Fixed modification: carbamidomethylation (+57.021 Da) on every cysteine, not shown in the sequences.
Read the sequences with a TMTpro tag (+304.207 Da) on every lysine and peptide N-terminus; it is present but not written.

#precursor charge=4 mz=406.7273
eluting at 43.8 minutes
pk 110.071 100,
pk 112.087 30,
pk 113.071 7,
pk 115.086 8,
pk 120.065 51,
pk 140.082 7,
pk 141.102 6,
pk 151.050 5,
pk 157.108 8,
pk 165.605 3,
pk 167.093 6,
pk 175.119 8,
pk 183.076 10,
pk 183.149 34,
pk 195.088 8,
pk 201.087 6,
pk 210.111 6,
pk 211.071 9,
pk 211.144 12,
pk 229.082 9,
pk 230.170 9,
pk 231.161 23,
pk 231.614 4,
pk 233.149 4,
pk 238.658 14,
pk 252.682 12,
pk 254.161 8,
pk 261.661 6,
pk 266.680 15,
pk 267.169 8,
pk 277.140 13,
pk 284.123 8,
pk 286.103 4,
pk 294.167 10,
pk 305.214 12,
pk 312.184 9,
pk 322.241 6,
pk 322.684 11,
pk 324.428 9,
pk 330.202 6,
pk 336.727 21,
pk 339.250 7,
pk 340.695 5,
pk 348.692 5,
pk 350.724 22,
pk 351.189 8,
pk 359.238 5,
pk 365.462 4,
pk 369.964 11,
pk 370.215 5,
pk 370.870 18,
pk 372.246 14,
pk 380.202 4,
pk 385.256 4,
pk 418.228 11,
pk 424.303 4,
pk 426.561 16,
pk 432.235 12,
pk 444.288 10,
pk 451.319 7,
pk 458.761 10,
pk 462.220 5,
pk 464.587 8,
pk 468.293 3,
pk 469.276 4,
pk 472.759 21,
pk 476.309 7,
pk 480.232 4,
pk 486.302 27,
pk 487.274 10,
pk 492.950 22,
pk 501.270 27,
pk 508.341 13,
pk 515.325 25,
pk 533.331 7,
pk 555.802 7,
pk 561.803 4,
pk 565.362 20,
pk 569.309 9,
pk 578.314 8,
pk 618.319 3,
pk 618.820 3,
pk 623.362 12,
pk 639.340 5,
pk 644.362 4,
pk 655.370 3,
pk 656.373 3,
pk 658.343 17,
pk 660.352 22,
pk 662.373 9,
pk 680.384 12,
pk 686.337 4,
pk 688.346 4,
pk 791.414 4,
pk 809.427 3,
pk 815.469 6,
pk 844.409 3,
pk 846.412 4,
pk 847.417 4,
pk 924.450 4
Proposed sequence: RAPADEGHRPLT (prob. 99%)
Mods: only the fixed ones
Elemental formula: C63[13C]7H115N21[15N]2O21
Calculated monoisotopic mass: 1622.8813 Da
Mass error: -0.8 ppm
Share of listed intensity explained: 44%
Measured neutral mass: 1622.880 Da
Order not fixed by the main ion series: P3-A4
Interpreted peaks: immonium H = 110.071, immonium R-NH3 = 112.087, y1 = 120.065, b1^2+ = 231.161, y2 = 233.149, b2^2+ = 266.680, int PAD = 284.123, whole tag = 305.214, y5^2+ = 312.184, y3 = 330.202, y6^2+ = 340.695, b4^2+ = 350.724, int GHR = 351.189, b8^3+ = 380.202, b9^3+ = 432.235, b10^3+ = 464.587, y4-H2O = 468.293, y4-NH3 = 469.276, b6^2+ = 472.759, int EGHR = 480.232, y4 = 486.302, b7^2+ = 501.270, b2-NH3 = 515.325, y5 = 623.362, b9-NH3^2+ = 639.340, y6-H2O = 662.373, y6 = 680.384, y7-H2O = 791.414, y7 = 809.427, b5 = 815.469, y8 = 924.450

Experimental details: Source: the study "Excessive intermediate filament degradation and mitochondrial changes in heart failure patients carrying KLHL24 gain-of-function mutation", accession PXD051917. Biological source: Homo sapiens. Cleavage enzyme: trypsin. Recorded with HCD fragmentation (instrument: Orbitrap Exploris 480).